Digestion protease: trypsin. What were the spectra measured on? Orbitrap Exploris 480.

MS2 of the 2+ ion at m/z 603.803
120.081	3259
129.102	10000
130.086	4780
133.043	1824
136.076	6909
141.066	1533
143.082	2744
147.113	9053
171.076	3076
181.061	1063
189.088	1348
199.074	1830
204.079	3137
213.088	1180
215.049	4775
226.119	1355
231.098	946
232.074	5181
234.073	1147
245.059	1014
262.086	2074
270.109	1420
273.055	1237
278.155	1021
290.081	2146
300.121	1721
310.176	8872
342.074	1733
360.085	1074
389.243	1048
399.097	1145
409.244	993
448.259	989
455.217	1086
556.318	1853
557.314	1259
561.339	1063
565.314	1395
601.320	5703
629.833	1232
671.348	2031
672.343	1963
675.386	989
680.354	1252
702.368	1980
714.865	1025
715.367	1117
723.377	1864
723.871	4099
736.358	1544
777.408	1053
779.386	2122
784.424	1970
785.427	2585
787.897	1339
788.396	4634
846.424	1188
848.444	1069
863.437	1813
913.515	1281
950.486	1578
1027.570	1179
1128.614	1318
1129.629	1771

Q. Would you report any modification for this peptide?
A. No modification to report.

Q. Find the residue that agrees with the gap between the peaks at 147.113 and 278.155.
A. The spacing of 131.042 matches methionine (M), whose residue mass is 131.040.

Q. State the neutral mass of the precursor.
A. The neutral mass is 1205.591 Da, from (m/z − 1.00728) × 2.

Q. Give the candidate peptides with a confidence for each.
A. AANSGMNIAVMK
Match confidence: confident, 99%

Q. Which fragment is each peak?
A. {"y1-H2O": 129.102, "y1-NH3": 130.086, "b2": 143.082, "y1": 147.113, "y2": 278.155, "y4": 448.259, "y5": 561.339, "y6": 675.386, "y8-NH3": 846.424, "y8": 863.437, "y9": 950.486}

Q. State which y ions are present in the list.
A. y1, y2, y4, y5, y6, y8 and y9.